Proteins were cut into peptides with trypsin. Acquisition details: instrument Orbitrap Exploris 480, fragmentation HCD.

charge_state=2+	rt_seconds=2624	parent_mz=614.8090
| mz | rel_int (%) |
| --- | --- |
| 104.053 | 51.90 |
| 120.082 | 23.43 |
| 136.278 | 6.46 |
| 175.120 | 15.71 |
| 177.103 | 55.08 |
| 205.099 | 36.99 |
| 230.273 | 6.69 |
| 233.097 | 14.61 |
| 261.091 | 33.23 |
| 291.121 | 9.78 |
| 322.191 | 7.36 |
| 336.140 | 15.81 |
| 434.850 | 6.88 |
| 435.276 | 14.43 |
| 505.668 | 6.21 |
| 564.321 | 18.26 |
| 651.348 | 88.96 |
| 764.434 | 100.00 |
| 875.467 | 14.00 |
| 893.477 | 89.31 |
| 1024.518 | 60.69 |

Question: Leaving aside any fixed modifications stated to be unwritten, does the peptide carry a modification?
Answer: Nope.

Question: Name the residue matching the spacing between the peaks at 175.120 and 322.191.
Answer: The residue matching the gap of 147.071 is phenylalanine (F), residue mass 147.068.

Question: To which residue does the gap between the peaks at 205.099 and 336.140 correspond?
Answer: gap=131.041; residue=methionine (M); residue mass=131.040

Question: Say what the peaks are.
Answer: 104.053: M immonium | 120.082: F immonium | 175.120: y1 | 177.103: a2 | 205.099: b2 | 233.097: int. ME-CO | 261.091: int. ME | 322.191: y2 | 336.140: b3 | 435.276: y3 | 564.321: y4 | 651.348: y5 | 764.434: y6 | 875.467: y7-H2O | 893.477: y7 | 1024.518: y8

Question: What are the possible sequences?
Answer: GFMELSELFR
Est. probability: 0.99
Could also be: none in contention

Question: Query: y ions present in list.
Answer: y1, y2, y3, y4, y5, y6, y7 and y8.